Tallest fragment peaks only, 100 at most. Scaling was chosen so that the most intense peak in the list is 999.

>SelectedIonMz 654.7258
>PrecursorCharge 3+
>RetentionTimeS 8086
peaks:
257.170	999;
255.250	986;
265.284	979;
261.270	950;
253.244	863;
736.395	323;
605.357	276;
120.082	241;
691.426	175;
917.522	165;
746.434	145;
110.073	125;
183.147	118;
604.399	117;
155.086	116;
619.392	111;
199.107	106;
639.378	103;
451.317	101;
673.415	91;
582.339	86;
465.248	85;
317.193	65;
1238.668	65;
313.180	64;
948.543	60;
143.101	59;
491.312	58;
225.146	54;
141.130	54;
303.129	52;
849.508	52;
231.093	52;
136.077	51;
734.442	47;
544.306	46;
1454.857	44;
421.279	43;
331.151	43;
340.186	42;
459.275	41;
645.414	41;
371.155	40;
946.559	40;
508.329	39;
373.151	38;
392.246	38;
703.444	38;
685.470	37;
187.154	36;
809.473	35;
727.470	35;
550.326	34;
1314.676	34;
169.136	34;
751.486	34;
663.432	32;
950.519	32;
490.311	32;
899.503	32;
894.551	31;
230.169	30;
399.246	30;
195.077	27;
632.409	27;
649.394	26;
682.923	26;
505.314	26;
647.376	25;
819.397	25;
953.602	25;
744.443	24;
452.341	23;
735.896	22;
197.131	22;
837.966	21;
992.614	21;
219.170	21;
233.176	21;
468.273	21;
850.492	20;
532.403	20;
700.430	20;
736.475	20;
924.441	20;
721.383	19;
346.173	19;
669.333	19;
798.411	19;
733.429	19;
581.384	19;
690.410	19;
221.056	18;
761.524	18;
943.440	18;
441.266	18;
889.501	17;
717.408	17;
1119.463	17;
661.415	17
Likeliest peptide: [TMTpro]-SVLSPEVPLPGMK[TMTpro]
Probability: 90%
Mods: a TMTpro tag on the N-terminus and a TMTpro tag on K13
Matched intensity: 10%
Backbone bonds with an ion: 9 of 12
Protein: Dedicator of cytokinesis 7 (Dock7, A0A8C2MF64)
Residues: 699-711
Observed mass: 1961.156 Da
Termini: one end was not made by the enzyme
Residues whose order the peaks leave open: P5-E6, L9-P10, G11-M12
Matched peaks: 451.317 y1 | 639.378 y3 | 849.508 y5 | 946.559 y6 | 392.246 b1 | 491.312 b2 | 604.399 b3 | 691.426 b4 | 917.522 b6 | 673.415 b4-H2O | 899.503 b6-H2O | 663.432 a4

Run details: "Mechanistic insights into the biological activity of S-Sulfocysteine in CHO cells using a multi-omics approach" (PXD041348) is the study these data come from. Organism of origin: Cricetulus griseus. Experimental condition: run type: fraction series; strain: CHO-K1 GS; material: cells; extract: tryptic peptides, high pH reversed-phase fraction; fraction: fraction 4. Digestion enzyme: trypsin. Instrument | timsTOF Pro.